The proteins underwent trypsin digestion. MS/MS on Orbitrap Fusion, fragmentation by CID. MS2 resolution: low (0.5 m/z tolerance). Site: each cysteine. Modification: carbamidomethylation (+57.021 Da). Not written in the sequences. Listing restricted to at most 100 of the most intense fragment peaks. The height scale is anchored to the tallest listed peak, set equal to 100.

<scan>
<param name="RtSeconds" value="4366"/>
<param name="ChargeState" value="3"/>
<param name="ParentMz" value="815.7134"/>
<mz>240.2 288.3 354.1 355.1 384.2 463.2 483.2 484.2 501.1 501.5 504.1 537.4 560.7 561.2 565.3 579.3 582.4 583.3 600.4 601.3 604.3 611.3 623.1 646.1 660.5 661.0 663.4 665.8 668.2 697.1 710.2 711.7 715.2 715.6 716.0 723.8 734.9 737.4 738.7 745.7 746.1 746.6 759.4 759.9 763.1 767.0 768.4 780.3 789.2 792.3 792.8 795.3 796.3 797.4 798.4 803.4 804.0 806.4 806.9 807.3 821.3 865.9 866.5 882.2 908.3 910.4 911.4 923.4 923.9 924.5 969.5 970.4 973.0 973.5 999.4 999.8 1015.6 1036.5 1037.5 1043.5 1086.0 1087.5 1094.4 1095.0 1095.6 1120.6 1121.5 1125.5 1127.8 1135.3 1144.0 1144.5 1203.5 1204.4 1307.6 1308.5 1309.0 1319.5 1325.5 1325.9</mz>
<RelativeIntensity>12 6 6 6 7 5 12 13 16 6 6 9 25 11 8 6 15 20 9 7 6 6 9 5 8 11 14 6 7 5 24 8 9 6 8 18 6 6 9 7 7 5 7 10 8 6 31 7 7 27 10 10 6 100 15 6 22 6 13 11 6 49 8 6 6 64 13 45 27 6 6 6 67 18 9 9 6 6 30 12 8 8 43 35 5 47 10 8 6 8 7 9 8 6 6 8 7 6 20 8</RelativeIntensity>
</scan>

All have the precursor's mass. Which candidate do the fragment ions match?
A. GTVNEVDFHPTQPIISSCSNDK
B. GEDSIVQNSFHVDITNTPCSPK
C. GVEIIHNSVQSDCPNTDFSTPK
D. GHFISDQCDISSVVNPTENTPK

Best fit: A
Matches among the b and y ions: 23 for A, 4 for B, 8 for C and 2 for D.

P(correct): 0.99
Fragment ions: y4 463.2, y5 623.1, y6 710.2, y7 797.4, y8 910.4, y10 1120.6, y10++ 560.7, y13++ 723.8, y14++ 792.3, y15++ 865.9, y16++ 923.4, y17++ 973.0, y18++ 1037.5, y19++ 1094.4, y20++ 1144.5, b5 501.1, b6 600.4, b7 715.2, b9 999.4, b12 1325.5, b12++ 663.4, b14++ 768.4, y7-NH3 780.3, b3-H2O 240.2, b5-H2O 483.2, b5-NH3 484.2, b6-H2O 582.4, b6-NH3 583.3, b12-H2O 1307.6, y7 M+1 798.4, y8 M+1 911.4, y10 M+1 1121.5